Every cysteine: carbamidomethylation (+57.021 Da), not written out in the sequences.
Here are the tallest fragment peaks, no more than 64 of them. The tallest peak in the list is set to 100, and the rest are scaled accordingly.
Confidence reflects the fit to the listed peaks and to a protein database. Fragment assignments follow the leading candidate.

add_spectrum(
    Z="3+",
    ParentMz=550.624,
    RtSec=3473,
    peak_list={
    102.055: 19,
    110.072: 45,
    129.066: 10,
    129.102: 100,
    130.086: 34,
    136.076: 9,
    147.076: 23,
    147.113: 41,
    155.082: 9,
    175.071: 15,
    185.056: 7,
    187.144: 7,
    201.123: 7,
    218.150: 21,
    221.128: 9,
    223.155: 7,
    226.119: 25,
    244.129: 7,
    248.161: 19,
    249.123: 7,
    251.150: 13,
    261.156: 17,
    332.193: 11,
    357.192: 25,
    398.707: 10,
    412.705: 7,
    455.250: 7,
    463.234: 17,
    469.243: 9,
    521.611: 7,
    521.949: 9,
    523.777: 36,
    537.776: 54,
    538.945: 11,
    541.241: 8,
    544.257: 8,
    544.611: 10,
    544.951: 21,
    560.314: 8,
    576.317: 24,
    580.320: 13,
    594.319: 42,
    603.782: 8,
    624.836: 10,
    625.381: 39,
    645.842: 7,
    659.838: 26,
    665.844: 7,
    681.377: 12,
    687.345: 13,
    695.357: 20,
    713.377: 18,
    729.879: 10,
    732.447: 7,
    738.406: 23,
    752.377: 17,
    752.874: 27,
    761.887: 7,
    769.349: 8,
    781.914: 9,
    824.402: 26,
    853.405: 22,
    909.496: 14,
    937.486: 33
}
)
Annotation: 147.113 (y(1) +K), 261.156 (y(2) +N), 332.193 (y(3) +A), 463.234 (y(4) +M), 576.317 (y(5) +L), 713.377 (y(6) +H), 357.192 (y(6)^2), 560.314 (y(9)^2 +RHL), 624.836 (y(10)^2 +E), 681.377 (y(11)^2 +L), 738.406 (y(12)^2 +N), 781.914 (y(13)^2 +S), 521.611 (y(13)^3), 175.071 (b(2) +SS), 687.345 (b(6)), 824.402 (b(7) +H), 412.705 (b(7)^2), 937.486 (b(8) +L), 469.243 (b(8)^2), 537.776 (b(9)^2 +H), 594.319 (b(10)^2 +L), 659.838 (b(11)^2 +M), 695.357 (b(12)^2 +A), 752.377 (b(13)^2 +N), 129.102 (y(1)-H2O), 130.086 (y(1)-NH3), 244.129 (y(2)-NH3), 729.879 (y(12)-NH3^2), 147.076 (a(2)), 909.496 (a(8)), 544.951 (prec-NH3^3), 223.155 (internal-HL-CO), 251.150 (internal-HL), 102.055 (imm. E), 110.072 (imm. H), 521.949 (y(13)^3+i), 752.874 (b(13)^2+i)
Peptide: SSNLERHLHLMANK
Confidence in the match: secure
Close rivals: nothing close
PTMs: none
Intensity explained: 71%
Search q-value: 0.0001
Source protein: Threonine synthase-like 1 (THNSL1, Q8IYQ7)
Residues: 569-582
Order not shown by the fragments: none

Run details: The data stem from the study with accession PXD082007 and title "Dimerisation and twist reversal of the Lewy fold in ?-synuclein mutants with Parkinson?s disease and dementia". The analysed material came from Homo sapiens. Sarkosyl-insoluble pellets dissolved in hexafluoroisopropanol, dried, reduced/alkylated in urea, digested with Lys-C then trypsin, desalted on C18/Poros R3 stage tips; label-free LC-MS/MS on Q Exactive Plus Orbitrap. Recorded for this sample: material: brain; extract: sarkosyl-insoluble fraction; method: label-free LC-MS/MS, Q Exactive Plus. The peptides come from proteins digested with trypsin. The fragmentation method was HCD.